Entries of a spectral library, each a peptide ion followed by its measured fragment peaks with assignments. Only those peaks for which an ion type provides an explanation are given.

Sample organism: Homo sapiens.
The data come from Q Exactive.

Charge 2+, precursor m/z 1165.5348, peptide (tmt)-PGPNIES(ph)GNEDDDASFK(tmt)
102.055[22] E immonium
120.081[23] F immonium
230.170[1000] intact tag
356.249[38] a2
376.275[426] y1
384.244[179] b2
523.344[132] y2
567.346[25] a4
595.340[155] b4
610.376[145] y3
663.402[27] y4-H2O
680.429[135] a5
681.413[357] y4
708.423[99] b5
796.440[153] y5
809.473[31] a6
837.466[93] b6
906.486[77] b7-H3PO4
911.467[96] y6
1026.494[24] y7
1116.544[132] parent-H3PO4 2+
1321.620[50] b11-H3PO4
1326.599[33] y10
1395.619[32] y11-H3PO4
1436.647[43] b12-H3PO4
1524.668[21] y12-H3PO4
1551.674[62] b13-H3PO4
Confidence in the match: 0.99

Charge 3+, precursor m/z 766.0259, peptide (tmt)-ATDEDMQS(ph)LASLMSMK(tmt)
101.072[78] Q immonium
102.055[56] E immonium
104.053[293] M immonium
159.077[60] internal AS
173.129[109] internal SL-CO
183.113[53] internal SL-H2O
201.124[87] internal SL
219.080[43] internal MS
230.170[506] intact tag
376.276[1000] y1
507.316[312] y2
517.282[107] b3
594.348[541] y3
646.325[84] b4
725.389[296] y4
761.352[471] b5
838.473[46] y5
892.392[294] b6
925.503[75] y6
1089.472[191] b8-H3PO4
Confidence in the match: 0.98

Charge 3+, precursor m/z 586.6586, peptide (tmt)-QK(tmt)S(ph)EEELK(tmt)
102.055[24] E immonium
230.170[1000] intact tag
330.233[28] a1
358.229[122] b1
358.250[23] b2 2+
376.276[308] y1
392.757[57] b3-H3PO4 2+
457.281[19] b4-H3PO4 2+
489.363[138] y2
554.000[110] parent-H3PO4 3+
600.391[19] y3-H2O
618.405[33] y3
729.437[21] y4-H2O
747.445[55] y4
Confidence in the match: 0.99